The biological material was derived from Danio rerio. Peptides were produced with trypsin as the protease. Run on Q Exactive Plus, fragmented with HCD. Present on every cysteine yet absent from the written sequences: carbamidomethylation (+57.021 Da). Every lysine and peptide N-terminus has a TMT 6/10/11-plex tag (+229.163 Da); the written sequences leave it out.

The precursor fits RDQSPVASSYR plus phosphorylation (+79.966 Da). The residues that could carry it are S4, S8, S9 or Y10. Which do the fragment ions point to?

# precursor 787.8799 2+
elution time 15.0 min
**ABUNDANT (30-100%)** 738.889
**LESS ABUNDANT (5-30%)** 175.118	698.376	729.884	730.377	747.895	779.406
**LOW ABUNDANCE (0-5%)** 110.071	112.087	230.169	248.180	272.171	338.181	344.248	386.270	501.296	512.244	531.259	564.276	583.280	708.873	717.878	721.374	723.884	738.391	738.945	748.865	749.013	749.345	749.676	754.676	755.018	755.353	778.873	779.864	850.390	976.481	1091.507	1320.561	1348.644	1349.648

y4 at 512.244, y5 at 583.280 and y7 at 779.406 can be explained by S4 but not by S8. S4, not S9, is consistent with y4 at 512.244, y5 at 583.280 and y7 at 779.406. The site that agrees with y4 at 512.244, y5 at 583.280 and y7 at 779.406 is S4 and not Y10. The residue carrying it is S4: RDQS[Phospho]PVASSYR.

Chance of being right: 99%
Peak identities: imm(R-NH3) at 112.087, y1 at 175.118, cleaved tag at 230.169, y2 at 338.181, b1 at 386.270, b2 at 501.296, y4 at 512.244, y5 at 583.280, b4-H3PO4 at 698.376, precursor-H3PO4 2+ at 738.889, precursor-H2O 2+ at 778.873, y7 at 779.406, y9-H3PO4 at 976.481, y10-H3PO4 at 1091.507